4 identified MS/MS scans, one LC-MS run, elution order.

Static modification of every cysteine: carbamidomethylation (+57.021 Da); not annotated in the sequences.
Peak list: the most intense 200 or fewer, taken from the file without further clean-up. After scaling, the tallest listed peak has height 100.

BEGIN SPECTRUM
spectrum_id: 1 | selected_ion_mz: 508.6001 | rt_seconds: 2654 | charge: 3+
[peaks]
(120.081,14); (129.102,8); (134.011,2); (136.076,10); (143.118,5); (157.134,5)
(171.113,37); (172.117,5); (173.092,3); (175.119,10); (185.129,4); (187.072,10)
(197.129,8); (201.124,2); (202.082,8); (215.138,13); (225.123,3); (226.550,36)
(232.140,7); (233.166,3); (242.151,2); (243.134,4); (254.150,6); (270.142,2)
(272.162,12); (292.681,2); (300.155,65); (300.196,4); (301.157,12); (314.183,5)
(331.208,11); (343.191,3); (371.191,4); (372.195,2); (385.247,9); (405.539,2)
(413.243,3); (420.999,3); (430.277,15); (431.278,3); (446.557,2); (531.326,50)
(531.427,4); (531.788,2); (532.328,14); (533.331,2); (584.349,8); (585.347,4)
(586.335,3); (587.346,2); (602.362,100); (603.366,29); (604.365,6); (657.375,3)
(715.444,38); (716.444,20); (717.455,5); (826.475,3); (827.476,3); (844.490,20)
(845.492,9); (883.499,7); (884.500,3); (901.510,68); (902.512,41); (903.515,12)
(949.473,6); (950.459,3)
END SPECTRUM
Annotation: 175.119 -> y1 +R | 586.335 -> y5 | 657.375 -> y6 +A | 949.473 -> y8 +YE | 531.788 -> y9^2 +L | 202.082 -> b2 +SN | 120.081 -> Imm-F | 136.076 -> Imm-Y
First choice: SNIFLYEAPKGER (probable)
Mods: none; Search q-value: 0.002; Measured neutral mass: 1522.778 Da
Probable second peptide in the scan: IGEIATVVGR (2+, m/z 507.80): 171.113 -> b2 | 232.140 -> y2 | 300.155 -> b3 | 331.208 -> y3 | 413.243 -> b4 | 430.277 -> y4 | 531.326 -> y5 | 602.362 -> y6 | 715.444 -> y7 | 844.490 -> y8 | 901.510 -> y9

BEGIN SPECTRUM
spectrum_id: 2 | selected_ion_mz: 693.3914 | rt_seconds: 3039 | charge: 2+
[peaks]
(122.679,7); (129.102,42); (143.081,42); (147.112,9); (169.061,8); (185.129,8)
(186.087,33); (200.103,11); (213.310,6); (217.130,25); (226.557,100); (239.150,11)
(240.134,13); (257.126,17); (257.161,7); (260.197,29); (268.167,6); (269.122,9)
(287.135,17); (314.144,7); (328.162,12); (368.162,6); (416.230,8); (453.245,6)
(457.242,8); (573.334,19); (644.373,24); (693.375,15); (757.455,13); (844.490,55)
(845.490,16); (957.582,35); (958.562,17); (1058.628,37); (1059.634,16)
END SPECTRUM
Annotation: 260.197 -> y2 +KL | 573.334 -> y5 +NAQ | 644.373 -> y6 +A | 757.455 -> y7 +L | 844.490 -> y8 +S | 957.582 -> y9 +L | 1058.628 -> y10 +T | 143.081 -> b2 +AA | 200.103 -> b3 +G | 328.162 -> b4 +Q | 185.129 -> LA internal | 186.087 -> GQ internal | 257.126 -> AGQ internal | 257.161 -> QK internal | 269.122 -> GQT-H2O internal | 287.135 -> GQT internal | 314.144 -> NAQ internal | 845.490 -> y8 M+1 | 1059.634 -> y10 M+1
First choice: AAGQTLSLANAQKL (confident)
Mods: none; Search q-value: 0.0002; Measured neutral mass: 1384.768 Da

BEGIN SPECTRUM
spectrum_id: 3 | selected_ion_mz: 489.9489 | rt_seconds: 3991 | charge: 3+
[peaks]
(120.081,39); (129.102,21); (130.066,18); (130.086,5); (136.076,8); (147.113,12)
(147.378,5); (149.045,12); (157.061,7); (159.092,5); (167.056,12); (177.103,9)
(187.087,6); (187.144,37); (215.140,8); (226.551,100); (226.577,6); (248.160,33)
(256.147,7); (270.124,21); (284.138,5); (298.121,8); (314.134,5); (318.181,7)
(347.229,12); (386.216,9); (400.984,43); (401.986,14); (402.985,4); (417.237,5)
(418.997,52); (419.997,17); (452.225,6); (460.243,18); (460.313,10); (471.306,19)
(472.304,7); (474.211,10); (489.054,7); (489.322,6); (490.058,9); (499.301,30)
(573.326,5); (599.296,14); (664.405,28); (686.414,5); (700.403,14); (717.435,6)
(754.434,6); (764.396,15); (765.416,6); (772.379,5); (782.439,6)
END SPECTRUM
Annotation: 147.113 -> y1 +K | 248.160 -> y2 +T | 460.243 -> y4 +PD | 573.326 -> y5 +L | 686.414 -> y6 +L | 386.216 -> b4 | 499.301 -> b5 +L | 782.439 -> b7 +PW | 129.102 -> y1-H2O | 130.086 -> y1-NH3 | 471.306 -> a5 | 754.434 -> a7 | 159.092 -> Imm-W
First choice: RTGALPWLLPDTK (confident)
Mods: none; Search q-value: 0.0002; Protein: S-adenosylmethionine synthase (FOMPIDRAFT_1025924, S8DPI6); Measured neutral mass: 1466.825 Da

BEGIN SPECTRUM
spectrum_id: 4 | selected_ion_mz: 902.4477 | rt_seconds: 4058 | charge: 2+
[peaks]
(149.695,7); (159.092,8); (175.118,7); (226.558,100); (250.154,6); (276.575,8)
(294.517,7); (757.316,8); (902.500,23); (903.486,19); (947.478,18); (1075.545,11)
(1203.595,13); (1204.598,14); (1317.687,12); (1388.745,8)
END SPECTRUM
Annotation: 175.118 -> y1 +R | 947.478 -> y8 | 1075.545 -> y9 +Q | 1203.595 -> y10 +Q | 159.092 -> Imm-W | 1204.598 -> y10 M+1
First choice: WTEALQQLEEQSSVR (probable)
Mods: none; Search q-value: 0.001; Protein: DNA replication licensing factor MCM4 (FOMPIDRAFT_141428, S8F3R6); Measured neutral mass: 1802.881 Da

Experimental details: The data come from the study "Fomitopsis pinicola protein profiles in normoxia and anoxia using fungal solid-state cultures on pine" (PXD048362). The biological source of the sample is Fomitopsis pinicola. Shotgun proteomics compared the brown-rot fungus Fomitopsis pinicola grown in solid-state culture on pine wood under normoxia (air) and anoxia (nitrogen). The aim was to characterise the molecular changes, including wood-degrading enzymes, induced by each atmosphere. Digestion protease: trypsin. Instrument = Orbitrap Exploris 480.